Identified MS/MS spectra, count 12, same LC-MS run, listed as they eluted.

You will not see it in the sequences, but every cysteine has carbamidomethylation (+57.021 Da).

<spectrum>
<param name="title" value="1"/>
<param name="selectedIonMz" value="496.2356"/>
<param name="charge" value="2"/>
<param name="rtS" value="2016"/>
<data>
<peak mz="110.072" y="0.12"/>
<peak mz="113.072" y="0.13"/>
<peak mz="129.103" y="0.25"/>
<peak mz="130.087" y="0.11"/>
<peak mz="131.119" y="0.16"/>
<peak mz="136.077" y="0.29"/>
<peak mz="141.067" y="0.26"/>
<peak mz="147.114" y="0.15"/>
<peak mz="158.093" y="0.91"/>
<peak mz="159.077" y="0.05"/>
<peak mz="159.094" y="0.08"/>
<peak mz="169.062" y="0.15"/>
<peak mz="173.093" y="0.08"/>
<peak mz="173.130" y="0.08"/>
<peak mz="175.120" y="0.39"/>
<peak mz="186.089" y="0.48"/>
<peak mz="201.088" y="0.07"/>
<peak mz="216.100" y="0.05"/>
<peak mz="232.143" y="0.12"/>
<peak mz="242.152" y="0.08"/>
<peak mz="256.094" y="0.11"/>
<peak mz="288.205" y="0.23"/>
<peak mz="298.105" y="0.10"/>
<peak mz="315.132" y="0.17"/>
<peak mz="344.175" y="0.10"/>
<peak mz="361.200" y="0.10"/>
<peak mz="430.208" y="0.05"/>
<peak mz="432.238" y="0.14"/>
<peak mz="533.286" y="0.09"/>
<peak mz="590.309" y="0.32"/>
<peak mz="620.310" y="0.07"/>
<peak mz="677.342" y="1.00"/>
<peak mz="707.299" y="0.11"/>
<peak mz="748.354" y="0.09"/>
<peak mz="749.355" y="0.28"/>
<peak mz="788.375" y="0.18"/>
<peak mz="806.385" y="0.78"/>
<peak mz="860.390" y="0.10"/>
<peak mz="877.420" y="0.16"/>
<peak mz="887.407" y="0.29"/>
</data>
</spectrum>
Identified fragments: y1 +R at 175.12, y2 +W at 361.20, y3 +A at 432.24, y4 +T at 533.29, y5 +G at 590.31, y6 +S at 677.34, y7 +E at 806.39, y8 +A at 877.42, b2 +NA at 186.09, b3 +E at 315.13, y2-NH3 at 344.18, y7-H2O at 788.38, y8-NH3 at 860.39, y8-H2O^2+ at 430.21, b2-NH3 at 169.06, b3-NH3 at 298.11, a2 at 158.09, internal GT-H2O at 141.07, internal GT at 159.08, internal TA at 173.09, internal AE at 201.09, immonium W at 159.09
Sequence: NAESGTAWR, probability 0.99

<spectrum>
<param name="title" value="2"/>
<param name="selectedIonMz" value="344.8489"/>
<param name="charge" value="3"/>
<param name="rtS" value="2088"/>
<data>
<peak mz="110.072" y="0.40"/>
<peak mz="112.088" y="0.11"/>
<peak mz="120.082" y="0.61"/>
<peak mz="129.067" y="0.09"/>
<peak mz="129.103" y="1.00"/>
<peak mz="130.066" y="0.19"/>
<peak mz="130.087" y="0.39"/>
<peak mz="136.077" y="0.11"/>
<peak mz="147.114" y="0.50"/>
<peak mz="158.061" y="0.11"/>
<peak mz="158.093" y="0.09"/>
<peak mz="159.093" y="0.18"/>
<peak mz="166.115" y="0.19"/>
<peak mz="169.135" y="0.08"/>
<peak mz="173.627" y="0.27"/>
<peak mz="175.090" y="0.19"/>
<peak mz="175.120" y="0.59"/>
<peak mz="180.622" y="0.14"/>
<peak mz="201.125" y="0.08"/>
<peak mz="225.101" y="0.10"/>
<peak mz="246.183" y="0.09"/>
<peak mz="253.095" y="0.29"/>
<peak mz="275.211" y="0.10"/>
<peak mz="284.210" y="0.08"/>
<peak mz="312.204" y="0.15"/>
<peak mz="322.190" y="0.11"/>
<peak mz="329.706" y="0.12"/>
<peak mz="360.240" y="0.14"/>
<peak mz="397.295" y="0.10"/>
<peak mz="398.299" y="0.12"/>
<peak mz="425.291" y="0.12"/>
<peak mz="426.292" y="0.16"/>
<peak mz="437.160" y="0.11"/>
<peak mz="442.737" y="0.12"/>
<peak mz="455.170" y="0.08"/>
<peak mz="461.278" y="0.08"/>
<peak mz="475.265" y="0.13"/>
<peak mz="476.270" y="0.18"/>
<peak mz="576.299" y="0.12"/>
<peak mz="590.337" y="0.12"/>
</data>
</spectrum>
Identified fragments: y1 +R at 175.12, y2^2+ +R at 166.12, y5^2+ +IVD at 329.71, y1-NH3 at 158.09, y7-NH3^2+ at 442.74, immonium R-NH3 at 112.09
Sequence: MQDIVDRR, probability 0.90

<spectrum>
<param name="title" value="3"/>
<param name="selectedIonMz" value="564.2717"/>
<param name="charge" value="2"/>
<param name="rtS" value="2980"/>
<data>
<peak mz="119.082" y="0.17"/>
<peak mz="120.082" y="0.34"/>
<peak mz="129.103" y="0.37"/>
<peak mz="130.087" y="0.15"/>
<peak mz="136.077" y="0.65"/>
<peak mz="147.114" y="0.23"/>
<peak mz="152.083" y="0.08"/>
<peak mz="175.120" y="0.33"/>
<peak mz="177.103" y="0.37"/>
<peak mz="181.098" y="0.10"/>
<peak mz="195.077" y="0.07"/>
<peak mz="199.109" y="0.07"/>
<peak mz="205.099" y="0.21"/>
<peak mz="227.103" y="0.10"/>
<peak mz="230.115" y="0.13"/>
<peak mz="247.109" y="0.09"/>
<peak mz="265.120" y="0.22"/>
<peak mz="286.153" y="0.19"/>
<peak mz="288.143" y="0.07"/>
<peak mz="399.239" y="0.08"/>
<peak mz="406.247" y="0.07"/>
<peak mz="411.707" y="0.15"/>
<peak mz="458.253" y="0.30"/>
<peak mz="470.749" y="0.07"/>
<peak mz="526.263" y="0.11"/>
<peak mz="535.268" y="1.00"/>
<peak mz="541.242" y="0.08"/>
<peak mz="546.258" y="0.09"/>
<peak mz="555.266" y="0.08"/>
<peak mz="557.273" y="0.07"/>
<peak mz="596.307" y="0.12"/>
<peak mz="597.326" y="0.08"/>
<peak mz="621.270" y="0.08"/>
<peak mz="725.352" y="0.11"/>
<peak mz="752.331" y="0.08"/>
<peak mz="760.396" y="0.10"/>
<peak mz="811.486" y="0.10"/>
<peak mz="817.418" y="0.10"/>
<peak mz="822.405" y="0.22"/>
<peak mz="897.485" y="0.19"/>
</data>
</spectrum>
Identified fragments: y1 +K at 147.11, y5 at 596.31, y6 +E at 725.35, y7 +P at 822.41, y7^2+ at 411.71, b2 +GF at 205.10, y1-H2O at 129.10, y1-NH3 at 130.09, a2 at 177.10, parent-H2O^2+ at 555.27, immonium F at 120.08, immonium Y at 136.08
Sequence: GFTPEYTANK, probability 0.90

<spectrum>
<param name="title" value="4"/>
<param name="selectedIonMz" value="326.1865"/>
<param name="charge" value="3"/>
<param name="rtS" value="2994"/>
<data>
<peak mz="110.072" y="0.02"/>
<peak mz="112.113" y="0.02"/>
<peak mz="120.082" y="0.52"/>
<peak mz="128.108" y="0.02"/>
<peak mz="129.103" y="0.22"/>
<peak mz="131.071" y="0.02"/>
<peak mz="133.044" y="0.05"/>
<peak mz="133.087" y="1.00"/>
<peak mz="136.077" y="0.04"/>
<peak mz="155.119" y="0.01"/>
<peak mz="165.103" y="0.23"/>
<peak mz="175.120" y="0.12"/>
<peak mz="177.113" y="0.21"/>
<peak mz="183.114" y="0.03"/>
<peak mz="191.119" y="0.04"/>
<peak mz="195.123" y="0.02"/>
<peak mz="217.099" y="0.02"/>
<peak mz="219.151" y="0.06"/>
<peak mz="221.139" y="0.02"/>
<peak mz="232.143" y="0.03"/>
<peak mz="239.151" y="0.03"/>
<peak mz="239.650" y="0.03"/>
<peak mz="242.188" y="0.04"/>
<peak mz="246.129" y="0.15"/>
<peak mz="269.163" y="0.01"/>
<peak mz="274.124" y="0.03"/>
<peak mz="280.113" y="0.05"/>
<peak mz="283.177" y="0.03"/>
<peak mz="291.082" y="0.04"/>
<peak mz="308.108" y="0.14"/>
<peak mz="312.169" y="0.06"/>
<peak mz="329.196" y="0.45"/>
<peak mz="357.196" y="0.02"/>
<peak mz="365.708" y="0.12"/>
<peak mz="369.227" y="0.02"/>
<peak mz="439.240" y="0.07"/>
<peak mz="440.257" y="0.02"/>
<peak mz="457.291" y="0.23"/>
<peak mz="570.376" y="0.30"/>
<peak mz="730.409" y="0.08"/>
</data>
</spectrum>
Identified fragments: y1 +R at 175.12, y2 +G at 232.14, y3 +P at 329.20, y3^2+ at 165.10, y4 +K at 457.29, y5 +L at 570.38, y6 +C at 730.41, y6^2+ at 365.71, y7^2+ +F at 439.24, y3-NH3 at 312.17, y6-NH3^2+ at 357.20, a2 at 219.15, internal LK at 242.19, internal CL-CO at 246.13, internal CL at 274.12, internal FC-CO at 280.11, internal KPG at 283.18, internal FC at 308.11, immonium F at 120.08, immonium C(cam) at 133.04
Sequence: VFCLKPGR, probability 0.99

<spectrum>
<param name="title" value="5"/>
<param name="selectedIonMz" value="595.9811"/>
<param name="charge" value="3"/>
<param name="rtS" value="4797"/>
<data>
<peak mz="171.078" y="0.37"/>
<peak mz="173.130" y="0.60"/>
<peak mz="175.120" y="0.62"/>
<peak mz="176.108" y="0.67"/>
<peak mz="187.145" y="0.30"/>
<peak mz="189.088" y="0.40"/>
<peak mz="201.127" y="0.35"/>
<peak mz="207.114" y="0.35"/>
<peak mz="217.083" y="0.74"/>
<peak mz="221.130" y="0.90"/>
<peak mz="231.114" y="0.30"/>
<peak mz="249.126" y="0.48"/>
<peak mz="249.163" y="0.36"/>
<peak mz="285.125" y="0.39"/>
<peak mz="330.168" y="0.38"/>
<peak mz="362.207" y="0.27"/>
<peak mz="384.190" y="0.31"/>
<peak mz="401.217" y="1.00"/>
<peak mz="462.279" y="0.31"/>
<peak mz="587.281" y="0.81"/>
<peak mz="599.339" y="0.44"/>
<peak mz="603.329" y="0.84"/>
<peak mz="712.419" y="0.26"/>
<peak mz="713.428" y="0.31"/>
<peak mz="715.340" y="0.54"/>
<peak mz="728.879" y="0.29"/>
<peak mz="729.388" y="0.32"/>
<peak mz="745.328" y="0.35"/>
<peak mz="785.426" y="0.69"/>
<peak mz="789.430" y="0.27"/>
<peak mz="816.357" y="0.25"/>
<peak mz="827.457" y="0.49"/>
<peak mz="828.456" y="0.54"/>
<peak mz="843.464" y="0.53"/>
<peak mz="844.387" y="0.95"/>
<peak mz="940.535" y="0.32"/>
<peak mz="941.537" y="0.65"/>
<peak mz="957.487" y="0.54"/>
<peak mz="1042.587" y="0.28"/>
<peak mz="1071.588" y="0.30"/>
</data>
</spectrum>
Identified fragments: y1 +R at 175.12, y3 +PE at 401.22, y5 +GE at 587.28, y6 +Q at 715.34, y7 +E at 844.39, y12^2+ at 728.88, y13^2+ +L at 785.43, b2 +TD at 217.08, b3 +L at 330.17, b7 at 843.46, b9 +VE at 1071.59, y3-NH3 at 384.19, a2 at 189.09
Sequence: TDLIRPFVEQGEPER, probability 0.99

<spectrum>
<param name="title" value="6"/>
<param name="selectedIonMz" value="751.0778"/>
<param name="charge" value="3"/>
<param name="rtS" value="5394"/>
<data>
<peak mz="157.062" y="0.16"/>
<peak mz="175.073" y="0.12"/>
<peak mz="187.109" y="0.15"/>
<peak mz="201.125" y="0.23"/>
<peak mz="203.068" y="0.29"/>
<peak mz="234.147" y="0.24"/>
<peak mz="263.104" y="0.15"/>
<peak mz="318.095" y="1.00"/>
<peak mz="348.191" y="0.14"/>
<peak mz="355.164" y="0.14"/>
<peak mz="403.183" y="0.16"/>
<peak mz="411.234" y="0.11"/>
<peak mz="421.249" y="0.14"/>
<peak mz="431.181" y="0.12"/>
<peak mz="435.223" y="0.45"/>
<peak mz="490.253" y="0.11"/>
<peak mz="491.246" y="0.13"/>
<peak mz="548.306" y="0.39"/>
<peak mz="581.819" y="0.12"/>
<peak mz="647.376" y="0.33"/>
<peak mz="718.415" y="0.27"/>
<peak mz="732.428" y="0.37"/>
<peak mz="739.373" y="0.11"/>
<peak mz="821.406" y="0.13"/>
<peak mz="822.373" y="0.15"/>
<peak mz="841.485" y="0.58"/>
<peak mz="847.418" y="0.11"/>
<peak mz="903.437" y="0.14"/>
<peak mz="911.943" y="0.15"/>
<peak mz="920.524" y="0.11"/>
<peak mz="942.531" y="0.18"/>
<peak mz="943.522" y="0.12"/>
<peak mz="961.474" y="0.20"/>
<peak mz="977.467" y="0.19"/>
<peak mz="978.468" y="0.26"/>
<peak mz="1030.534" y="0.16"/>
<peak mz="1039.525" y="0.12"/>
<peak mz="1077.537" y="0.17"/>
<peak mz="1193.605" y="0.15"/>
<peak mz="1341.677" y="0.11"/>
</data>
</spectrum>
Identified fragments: y7 at 841.49, y7^2+ at 421.25, y8 +T at 942.53, b7^2+ at 411.23, b8 +V at 920.52, b10^2+ +QN at 581.82
Sequence: KVEVHLDVQNFTPEQIQVK, probability 0.90
Another precursor seems to contribute: SDDIKFDVGVVENTHFYSSHAVISNSK (4+, m/z 749.62): b2 at 203.07, y2 at 234.15, b3 at 318.10, y3 at 348.19, b4 at 431.18, y4 at 435.22, y5 at 548.31, y6 at 647.38, y7 at 718.42, b9 at 977.47

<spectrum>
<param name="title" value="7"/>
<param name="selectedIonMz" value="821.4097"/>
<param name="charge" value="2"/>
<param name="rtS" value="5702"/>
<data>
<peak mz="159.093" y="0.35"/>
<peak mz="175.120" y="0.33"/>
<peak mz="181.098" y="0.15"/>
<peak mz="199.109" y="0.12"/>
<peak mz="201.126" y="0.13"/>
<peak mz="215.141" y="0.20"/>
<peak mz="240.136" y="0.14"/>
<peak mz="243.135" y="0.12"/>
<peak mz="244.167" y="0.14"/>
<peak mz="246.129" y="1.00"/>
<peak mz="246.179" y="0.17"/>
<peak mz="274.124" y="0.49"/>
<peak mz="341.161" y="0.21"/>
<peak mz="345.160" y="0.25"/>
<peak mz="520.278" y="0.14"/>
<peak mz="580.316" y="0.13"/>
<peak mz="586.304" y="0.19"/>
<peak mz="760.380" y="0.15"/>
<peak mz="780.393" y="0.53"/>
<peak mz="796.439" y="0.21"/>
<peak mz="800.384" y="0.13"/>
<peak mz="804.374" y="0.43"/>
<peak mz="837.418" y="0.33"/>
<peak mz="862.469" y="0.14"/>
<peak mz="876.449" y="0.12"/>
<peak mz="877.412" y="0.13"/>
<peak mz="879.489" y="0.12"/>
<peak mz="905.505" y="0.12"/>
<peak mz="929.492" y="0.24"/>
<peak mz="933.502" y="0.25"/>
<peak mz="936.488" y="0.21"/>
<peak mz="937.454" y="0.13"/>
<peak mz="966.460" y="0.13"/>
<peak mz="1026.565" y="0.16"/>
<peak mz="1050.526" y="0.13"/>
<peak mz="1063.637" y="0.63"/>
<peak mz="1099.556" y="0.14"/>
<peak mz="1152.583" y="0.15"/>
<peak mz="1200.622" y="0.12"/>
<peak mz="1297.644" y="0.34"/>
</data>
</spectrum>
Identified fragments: y7 at 780.39, y8 +G at 837.42, y9 +V at 936.49, y10 +Y at 1099.56, y11 +T at 1200.62, y12 +P at 1297.64, b2 +CI at 274.12, b3 +A at 345.16, a2 at 246.13
Sequence: CIAPTYVGDFNLSGK, probability 0.90

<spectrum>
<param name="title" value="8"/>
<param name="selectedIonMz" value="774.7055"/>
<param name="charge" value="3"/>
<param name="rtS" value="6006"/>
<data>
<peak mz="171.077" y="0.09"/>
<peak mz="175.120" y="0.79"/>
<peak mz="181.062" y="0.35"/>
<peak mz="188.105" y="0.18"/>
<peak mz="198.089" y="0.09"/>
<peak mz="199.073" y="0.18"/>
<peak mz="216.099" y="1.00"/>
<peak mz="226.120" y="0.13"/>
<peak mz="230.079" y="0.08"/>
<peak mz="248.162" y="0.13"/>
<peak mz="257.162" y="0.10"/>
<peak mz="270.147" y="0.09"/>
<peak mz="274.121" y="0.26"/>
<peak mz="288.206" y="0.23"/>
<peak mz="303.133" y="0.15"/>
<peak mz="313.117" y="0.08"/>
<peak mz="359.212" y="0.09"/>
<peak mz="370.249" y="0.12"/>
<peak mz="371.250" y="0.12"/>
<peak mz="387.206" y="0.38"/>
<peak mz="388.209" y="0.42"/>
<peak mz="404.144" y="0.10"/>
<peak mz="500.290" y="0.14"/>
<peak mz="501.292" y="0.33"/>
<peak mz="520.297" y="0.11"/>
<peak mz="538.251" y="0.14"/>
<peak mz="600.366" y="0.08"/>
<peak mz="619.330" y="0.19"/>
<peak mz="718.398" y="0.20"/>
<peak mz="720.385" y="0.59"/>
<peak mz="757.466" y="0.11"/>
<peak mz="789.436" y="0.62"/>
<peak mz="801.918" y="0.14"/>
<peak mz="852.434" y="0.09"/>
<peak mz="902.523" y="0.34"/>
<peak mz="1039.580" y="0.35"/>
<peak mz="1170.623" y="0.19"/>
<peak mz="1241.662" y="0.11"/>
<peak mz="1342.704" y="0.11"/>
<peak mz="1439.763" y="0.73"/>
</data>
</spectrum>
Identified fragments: y1 +R at 175.12, y2 +L at 288.21, y5 +AME at 619.33, y6 +V at 718.40, y7 +A at 789.44, y8 +I at 902.52, y9 +H at 1039.58, y9^2+ at 520.30, y10 +M at 1170.62, y11 +A at 1241.66, y12 +T at 1342.70, y13 +P at 1439.76, y13^2+ at 720.39, y14^2+ +Y at 801.92, y15^2+ +T at 852.43, b2 +SQ at 216.10, b3 +S at 303.13, b2-H2O at 198.09, b2-NH3 at 199.07, a2 at 188.11, internal ND at 230.08, internal PTA at 270.15, internal SSND at 404.14, internal PTAMH at 538.25
Sequence: SQSSNDTYPTAMHIAVAMELR, probability 0.99

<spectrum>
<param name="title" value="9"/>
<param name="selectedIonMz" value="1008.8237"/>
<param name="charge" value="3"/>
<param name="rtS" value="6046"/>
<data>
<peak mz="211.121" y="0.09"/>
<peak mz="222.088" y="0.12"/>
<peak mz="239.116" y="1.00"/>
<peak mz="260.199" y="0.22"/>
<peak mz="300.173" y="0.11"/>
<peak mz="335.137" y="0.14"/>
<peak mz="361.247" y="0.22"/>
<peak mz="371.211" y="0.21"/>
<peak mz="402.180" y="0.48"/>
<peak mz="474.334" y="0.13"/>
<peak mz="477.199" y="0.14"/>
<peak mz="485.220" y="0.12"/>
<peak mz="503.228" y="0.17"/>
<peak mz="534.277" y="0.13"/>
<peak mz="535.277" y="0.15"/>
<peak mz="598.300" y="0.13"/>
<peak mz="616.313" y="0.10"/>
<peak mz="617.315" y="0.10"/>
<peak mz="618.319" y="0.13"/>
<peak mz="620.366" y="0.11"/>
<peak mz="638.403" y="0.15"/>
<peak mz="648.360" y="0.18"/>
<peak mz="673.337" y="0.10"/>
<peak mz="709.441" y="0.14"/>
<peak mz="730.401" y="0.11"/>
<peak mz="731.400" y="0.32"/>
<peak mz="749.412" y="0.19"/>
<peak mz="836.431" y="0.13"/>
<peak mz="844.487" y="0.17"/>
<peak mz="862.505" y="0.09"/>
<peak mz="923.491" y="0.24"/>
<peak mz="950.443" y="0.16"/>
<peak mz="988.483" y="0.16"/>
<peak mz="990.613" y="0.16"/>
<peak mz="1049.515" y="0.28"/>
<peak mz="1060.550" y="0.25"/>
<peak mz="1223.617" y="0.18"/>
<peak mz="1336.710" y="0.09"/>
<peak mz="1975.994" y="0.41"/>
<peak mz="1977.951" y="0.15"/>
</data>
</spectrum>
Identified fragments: y2 +LK at 260.20, y8 at 923.49, y9 +H at 1060.55, y10 +Y at 1223.62, y11 +L at 1336.71, y16^2+ at 988.48, b2 +TH at 239.12, b3 +Y at 402.18, b4 +T at 503.23, b5 +L at 616.31, b6 +G at 673.34, b8 +YN at 950.44, b9 +V at 1049.52, y5-NH3 at 648.36, b4-H2O at 485.22, b5-H2O at 598.30, a2 at 211.12, internal GYN at 335.14, internal PSYE at 477.20
Sequence: THYTLGYNVPSYEYLYHSGNEYLLK, probability 0.99

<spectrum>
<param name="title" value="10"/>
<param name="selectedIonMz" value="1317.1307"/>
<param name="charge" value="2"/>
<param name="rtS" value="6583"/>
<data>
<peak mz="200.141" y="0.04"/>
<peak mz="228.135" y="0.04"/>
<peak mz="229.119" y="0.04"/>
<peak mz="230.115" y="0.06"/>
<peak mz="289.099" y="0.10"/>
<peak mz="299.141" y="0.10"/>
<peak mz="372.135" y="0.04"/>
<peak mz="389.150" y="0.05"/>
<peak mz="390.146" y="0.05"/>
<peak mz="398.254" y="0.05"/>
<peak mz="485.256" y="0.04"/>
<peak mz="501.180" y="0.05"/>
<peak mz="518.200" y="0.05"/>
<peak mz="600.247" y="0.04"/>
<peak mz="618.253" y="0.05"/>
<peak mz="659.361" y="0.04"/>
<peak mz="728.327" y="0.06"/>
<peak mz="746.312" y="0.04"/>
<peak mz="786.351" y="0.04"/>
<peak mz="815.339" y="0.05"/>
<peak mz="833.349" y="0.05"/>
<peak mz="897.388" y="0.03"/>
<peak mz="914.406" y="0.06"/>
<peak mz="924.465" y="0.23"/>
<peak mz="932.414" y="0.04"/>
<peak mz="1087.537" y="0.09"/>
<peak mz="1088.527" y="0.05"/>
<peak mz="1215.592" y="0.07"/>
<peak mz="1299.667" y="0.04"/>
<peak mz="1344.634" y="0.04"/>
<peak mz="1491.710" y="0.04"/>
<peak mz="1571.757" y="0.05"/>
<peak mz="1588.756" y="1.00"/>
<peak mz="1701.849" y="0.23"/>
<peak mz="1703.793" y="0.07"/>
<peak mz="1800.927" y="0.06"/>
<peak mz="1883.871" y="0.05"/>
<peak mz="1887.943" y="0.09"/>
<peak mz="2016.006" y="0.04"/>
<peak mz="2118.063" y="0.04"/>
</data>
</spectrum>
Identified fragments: y3 +FYR at 485.26, y5 +NE at 728.33, y7 +PV at 924.47, y8 +Y at 1087.54, y9 +Q at 1215.59, y10 +E at 1344.63, y11 +F at 1491.71, y12 +P at 1588.76, y13 +I at 1701.85, y14 +V at 1800.93, y15 +S at 1887.94, y16 +Q at 2016.01, b2 +VE at 229.12, b3 +C at 389.15, b5 +QT at 618.25, b6 +Q at 746.31, b7 +S at 833.35, b8 +V at 932.41, y12-NH3 at 1571.76, y12-NH3^2+ at 786.35, b5-H2O at 600.25, b7-H2O at 815.34, b8-H2O at 914.41, internal QT at 230.12, internal CQ at 289.10, internal CQT-H2O at 372.14, internal CQT at 390.15
Sequence: VECQTQSVIPFEQYPVNEFYR, probability 0.99

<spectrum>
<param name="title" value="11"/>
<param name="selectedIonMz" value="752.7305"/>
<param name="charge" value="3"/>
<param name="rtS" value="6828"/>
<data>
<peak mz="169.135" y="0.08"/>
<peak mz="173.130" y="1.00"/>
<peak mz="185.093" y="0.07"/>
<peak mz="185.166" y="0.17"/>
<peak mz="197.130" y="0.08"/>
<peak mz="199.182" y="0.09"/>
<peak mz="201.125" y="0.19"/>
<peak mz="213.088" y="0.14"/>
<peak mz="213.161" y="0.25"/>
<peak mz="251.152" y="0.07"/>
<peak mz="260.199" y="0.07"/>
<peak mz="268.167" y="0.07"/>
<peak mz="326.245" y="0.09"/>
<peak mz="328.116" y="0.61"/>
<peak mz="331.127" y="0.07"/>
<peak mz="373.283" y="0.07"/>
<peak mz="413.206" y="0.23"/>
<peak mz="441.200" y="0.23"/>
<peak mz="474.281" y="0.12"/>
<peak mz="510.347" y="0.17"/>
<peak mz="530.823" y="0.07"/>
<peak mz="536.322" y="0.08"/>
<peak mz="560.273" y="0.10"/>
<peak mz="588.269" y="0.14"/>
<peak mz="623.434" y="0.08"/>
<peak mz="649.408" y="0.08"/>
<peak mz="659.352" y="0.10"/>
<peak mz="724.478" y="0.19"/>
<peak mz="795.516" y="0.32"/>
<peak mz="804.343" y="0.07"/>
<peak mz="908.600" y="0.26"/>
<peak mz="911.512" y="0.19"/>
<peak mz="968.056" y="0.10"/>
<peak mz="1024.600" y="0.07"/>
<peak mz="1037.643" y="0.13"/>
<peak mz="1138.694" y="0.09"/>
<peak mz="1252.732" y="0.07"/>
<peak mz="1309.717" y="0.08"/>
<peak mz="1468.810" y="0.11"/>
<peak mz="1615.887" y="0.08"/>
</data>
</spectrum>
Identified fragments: y2 +LK at 260.20, y3 +L at 373.28, y4 +H at 510.35, y5 +L at 623.43, y6 +T at 724.48, y7 +A at 795.52, y8 +L at 908.60, y9 +E at 1037.64, y10 +T at 1138.69, y11 +N at 1252.73, y13 +SE at 1468.81, y14 +F at 1615.89, b2 +SL at 201.13, b4 +PD at 413.21, a2 at 173.13, internal PD-CO at 185.09, internal PD at 213.09, internal LH at 251.15, internal PDD at 328.12, internal SEN at 331.13, internal LPDD at 441.20, internal PDDIF at 588.27
Sequence: SLPDDIFSENTELATLHLLK, probability 0.90

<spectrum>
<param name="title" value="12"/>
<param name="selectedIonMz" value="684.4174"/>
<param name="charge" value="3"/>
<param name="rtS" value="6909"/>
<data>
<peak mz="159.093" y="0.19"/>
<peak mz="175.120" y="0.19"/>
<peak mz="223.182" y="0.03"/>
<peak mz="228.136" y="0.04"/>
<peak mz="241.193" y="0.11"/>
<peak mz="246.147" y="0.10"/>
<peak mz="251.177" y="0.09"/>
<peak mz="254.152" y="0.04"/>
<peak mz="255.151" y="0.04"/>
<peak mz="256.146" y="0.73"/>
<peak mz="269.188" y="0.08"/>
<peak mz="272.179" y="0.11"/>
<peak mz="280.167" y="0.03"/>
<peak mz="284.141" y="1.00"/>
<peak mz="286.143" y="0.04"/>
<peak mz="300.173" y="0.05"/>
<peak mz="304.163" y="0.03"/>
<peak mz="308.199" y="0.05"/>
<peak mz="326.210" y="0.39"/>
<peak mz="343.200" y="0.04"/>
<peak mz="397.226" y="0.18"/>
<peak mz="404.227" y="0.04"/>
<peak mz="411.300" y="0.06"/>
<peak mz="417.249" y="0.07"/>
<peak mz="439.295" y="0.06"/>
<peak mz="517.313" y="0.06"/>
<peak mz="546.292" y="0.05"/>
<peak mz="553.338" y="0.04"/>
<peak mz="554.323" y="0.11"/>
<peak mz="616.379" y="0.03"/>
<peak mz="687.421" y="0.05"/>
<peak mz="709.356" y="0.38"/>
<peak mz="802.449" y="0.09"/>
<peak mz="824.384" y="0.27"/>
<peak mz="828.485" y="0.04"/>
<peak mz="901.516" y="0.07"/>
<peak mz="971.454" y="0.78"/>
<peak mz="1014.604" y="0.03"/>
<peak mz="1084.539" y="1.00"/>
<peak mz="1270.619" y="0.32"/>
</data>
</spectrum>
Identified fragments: y1 +R at 175.12, y3 +TQ at 404.23, y4 +L at 517.31, y5 +V at 616.38, y6 +A at 687.42, y7 +D at 802.45, y8 +V at 901.52, y9 +L at 1014.60, b4 at 343.20, b3-H2O at 254.15
Sequence: ASLAIINGAILLVDAVLTQR, probability 0.90

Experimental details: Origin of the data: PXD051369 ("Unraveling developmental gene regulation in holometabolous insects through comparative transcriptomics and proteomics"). Biological source: Bombyx mori. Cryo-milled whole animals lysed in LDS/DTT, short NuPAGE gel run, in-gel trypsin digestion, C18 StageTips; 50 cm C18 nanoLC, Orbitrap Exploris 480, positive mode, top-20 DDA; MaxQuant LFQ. Sample details: material: whole animal; time: egg, freshly laid (white); stage: egg. Proteolysis was carried out with trypsin. Recorded with HCD fragmentation (instrument: Orbitrap Exploris 480).